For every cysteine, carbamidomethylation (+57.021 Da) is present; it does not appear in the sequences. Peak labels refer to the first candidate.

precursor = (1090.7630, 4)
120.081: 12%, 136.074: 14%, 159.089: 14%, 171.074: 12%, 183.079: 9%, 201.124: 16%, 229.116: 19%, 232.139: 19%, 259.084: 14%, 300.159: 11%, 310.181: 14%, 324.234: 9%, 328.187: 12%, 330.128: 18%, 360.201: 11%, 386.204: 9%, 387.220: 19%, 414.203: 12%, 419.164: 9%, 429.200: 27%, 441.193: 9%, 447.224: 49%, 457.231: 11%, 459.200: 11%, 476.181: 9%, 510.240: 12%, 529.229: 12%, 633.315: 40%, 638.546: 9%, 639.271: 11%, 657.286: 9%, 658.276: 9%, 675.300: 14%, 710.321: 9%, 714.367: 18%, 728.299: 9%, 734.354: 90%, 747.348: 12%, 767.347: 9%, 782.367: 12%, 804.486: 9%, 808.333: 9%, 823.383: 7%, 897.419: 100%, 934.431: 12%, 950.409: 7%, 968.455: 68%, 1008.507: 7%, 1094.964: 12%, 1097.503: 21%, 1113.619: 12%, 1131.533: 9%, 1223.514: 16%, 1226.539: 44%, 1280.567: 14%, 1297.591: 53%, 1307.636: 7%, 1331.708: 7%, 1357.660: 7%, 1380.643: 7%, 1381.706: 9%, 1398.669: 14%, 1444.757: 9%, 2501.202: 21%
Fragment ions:
232.14  y2 +GR
360.20  y3 +Q
447.22  y4 +S
633.32  y5 +W
734.35  y6 +T
897.42  y7 +Y
968.46  y8 +A
1097.50  y9 +E
1226.54  y10 +E
1297.59  y11 +A
229.12  b2 +EV
328.19  b3 +V
457.23  b4 +E
675.30  b6 +AM(+15.99)
1223.51  b11
1280.57  y11-17
1380.64  y12-18
310.18  b3-18
657.29  b6-18
201.12  a2
330.13  internal-AEE
386.20  internal-ALSN
459.20  internal-WSQG
120.08  imm(F)
136.07  imm(Y)
159.09  imm(W)
Top candidate: EVVEAM(+15.99)ASFNEKPLILALSNPTSQSECTAEEAYTWSQGR
P(correct): 0.90
Close rivals: none found
Modifications: oxidation on M6; Chemical formula: C187H291N49O67S2; Theoretical neutral mass: 4359.0311 Da; Error: -1.9 ppm; Bonds covered: 15 of 38; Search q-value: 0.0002; Protein match: Malic enzyme (E6C27_scaffold82G003800, A0A5A7VH34); Protein positions: 427-465; Protein's organism: Cucumis melo; Neutral mass: 4359.023 Da; Stretches of unproven order: E1-V2, A5-M6, A7-E11, K12-T28, G38-R39

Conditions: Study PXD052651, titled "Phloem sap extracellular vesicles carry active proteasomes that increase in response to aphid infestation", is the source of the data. Sample from Cucumis melo var. momordica. The sample: material: phloem sap extracellular vesicles. Proteins were subjected to digestion with trypsin. The measurements were made on TripleTOF 5600.